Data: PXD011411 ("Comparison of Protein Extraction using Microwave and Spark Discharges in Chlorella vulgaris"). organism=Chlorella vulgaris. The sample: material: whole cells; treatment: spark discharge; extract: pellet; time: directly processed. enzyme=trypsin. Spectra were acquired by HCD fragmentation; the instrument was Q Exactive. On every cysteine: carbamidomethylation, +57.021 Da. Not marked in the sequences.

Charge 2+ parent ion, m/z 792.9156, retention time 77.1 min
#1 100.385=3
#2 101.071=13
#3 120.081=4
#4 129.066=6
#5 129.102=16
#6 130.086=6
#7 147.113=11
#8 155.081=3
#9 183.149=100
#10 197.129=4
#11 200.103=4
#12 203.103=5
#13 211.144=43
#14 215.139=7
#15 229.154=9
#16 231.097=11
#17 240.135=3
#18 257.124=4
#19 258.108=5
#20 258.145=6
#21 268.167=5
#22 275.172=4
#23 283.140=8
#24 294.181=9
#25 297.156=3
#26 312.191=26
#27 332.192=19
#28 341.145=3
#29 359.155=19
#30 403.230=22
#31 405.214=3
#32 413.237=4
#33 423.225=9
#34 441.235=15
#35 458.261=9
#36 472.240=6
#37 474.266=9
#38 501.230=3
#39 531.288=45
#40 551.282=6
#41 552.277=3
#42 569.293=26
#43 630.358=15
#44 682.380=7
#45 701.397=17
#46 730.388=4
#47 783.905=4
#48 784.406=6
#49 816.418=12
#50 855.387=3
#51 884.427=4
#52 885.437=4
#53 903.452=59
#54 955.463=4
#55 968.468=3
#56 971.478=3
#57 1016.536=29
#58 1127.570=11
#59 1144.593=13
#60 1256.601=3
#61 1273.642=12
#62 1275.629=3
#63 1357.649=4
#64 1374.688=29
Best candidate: PITEQISDAVGAAGQK - near certain
Molecular formula: C67H113N19O25
Calculated monoisotopic mass: 1583.8155 Da
Bonds covered: 14 of 15
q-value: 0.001
Measured neutral mass: 1583.817 Da
Order not shown by the fragments: P1-I2
Assigned peaks: 183.149 -> a2, 903.452 -> y10, 531.288 -> y6, 211.144 -> b2, 1374.688 -> y14, 1016.536 -> y11, 312.191 -> b3, 569.293 -> b5, 403.230 -> y4, 332.192 -> y3, 359.155 -> internal TEQ, 701.397 -> y8, 129.102 -> y1-H2O, 630.358 -> y7, 441.235 -> b4, 101.071 -> Imm-Q, 1144.593 -> y12, 1273.642 -> y13, 816.418 -> y9, 147.113 -> y1, 231.097 -> internal TE, 1127.570 -> y12-NH3, 294.181 -> b3-H2O, 474.266 -> y5, 423.225 -> b4-H2O, 682.380 -> b6, 215.139 -> internal IT, 472.240 -> internal ITEQ, 129.066 -> internal GA, 551.282 -> b5-H2O, 130.086 -> y1-NH3, 258.145 -> y2-NH3, 784.406 -> precursor-NH3²⁺, 203.103 -> internal TE-CO, 258.108 -> internal EQ, 257.124 -> internal AGQ, 275.172 -> y2, 885.437 -> y10-H2O, 1357.649 -> y14-NH3, 783.905 -> precursor-H2O²⁺, 197.129 -> internal IT-H2O, 884.427 -> b8, 200.103 -> internal GAA, 413.237 -> a4, 341.145 -> internal TEQ-H2O, 1256.601 -> y13-NH3